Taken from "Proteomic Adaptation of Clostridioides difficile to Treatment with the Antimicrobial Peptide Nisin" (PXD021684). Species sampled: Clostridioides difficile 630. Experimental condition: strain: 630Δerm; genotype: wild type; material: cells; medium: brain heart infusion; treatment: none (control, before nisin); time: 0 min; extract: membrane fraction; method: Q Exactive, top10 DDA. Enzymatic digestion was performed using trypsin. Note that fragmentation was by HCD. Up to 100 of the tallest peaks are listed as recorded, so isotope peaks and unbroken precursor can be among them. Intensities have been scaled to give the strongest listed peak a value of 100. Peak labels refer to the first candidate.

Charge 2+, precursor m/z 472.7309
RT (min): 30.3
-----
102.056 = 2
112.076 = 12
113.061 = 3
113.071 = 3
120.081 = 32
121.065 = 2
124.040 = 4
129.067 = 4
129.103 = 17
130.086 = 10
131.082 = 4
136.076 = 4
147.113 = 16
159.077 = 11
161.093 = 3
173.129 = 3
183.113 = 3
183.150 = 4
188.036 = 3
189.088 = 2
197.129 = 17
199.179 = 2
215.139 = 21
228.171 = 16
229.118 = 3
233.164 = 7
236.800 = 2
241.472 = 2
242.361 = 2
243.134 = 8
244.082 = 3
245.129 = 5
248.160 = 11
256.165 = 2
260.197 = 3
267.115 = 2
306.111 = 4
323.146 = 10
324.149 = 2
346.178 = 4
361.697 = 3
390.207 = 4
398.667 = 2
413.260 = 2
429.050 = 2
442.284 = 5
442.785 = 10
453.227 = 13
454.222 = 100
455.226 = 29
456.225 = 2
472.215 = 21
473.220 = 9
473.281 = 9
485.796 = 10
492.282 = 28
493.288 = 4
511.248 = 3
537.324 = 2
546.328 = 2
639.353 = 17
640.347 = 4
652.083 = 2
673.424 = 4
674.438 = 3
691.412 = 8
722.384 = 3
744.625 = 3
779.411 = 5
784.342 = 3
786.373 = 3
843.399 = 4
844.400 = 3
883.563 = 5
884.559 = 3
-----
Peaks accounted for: y1 +K (147.113); y2 +T (248.160); y4 +PF (492.282); y5 +F (639.353); y6 +M(+15.99) (786.373); y7 +G (843.399); b2 +TG (159.077); b3 +M(+15.99) (306.111); y1-H2O (129.103); y1-NH3 (130.086); y6-CH4SO (722.384); y7-CH4SO (779.411); a2 (131.082); PFT internal (346.178); imm(F) (120.081); y4 M+1 (493.288); y7 M+1 (844.400)
Suggested sequence: TGM(+15.99)FPFTK
Conf.: confident, 99%
Formula: C44H65N9O12S
Theoretical neutral mass: 943.4473 Da
Precursor mass error: -0.1 ppm
Share of listed intensity explained: 29%
From protein: Cardiolipin synthase (cls, Q18CT1)
Location: 124-131
Measured neutral mass: 943.447 Da
Stretches of unproven order: P5-F6